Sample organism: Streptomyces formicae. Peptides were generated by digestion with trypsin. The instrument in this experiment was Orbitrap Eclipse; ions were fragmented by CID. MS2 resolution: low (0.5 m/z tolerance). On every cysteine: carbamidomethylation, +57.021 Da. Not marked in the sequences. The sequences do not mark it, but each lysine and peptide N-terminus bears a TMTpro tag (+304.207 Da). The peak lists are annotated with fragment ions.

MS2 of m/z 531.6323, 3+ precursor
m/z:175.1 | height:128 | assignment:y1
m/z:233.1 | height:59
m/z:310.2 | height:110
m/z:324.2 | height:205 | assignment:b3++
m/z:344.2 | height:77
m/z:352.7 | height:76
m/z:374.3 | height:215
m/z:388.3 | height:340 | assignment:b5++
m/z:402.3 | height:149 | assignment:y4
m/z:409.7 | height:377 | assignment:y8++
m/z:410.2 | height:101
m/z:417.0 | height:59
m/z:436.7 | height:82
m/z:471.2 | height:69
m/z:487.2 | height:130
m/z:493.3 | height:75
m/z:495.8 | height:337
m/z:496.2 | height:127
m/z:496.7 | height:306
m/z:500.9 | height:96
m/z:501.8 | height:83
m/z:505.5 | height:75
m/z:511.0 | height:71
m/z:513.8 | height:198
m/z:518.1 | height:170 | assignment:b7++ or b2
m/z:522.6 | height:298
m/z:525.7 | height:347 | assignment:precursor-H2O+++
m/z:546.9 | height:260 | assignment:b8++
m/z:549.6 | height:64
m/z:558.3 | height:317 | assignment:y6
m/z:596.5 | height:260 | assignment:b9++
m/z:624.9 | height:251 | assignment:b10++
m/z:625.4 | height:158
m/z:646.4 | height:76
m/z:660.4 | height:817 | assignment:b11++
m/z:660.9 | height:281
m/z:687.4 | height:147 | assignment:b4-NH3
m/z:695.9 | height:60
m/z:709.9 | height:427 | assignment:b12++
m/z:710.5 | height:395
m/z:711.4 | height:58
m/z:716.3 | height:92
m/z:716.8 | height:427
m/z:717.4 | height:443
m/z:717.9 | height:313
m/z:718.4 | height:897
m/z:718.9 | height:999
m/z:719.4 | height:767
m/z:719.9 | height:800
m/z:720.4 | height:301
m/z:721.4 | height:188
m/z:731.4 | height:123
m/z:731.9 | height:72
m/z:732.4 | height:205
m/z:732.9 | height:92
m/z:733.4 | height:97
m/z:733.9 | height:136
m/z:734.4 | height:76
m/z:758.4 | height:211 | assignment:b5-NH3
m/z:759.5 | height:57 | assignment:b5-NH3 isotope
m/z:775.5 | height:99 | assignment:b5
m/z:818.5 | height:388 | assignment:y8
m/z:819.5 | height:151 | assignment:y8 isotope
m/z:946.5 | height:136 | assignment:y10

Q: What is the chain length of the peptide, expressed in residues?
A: Length: 13 residues.

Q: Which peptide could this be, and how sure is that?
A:
#1 RGEGAPYGVGAVR | 0.99